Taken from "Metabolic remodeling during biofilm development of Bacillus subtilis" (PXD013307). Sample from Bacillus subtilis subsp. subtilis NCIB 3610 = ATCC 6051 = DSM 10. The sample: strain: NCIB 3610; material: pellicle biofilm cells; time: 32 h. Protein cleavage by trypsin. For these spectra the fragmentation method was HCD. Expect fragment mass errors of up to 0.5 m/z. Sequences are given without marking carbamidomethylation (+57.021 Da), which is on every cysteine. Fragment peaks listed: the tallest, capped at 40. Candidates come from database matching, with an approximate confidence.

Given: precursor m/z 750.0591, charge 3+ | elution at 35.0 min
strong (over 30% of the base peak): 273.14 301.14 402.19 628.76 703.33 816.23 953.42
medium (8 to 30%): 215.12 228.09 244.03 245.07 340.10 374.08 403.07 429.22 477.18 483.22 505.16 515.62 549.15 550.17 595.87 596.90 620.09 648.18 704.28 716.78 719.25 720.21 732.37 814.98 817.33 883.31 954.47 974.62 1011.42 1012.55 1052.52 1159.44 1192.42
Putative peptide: HYGFDKPLTHVHISVDGAVR, 90%
Mods: none; Molecular formula: C102H154N30O28; Share of listed intensity explained: 47%; Bonds covered: 8 of 19; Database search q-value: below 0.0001; Protein match: Chaperone protein HtpG (htpG, P46208); Location: 259-278; Residues the ladder does not order: H1-Y2, G3-F4, K6-H10, S14-D16, G17-R20
Annotated peaks:
a_2	273.14
b_2	301.14
b_3-H2O	340.10
y_4	402.19
y_4 isotope	403.07
a_4 or y_9++	477.18
b_4	505.16
b_5	620.09
b_11++	648.18
y_7	703.33
y_7 isotope	704.28
b_12++	716.78
y_15++	814.98
y_9	953.42
y_9 isotope	954.47
y_18++	974.62
y_10	1052.52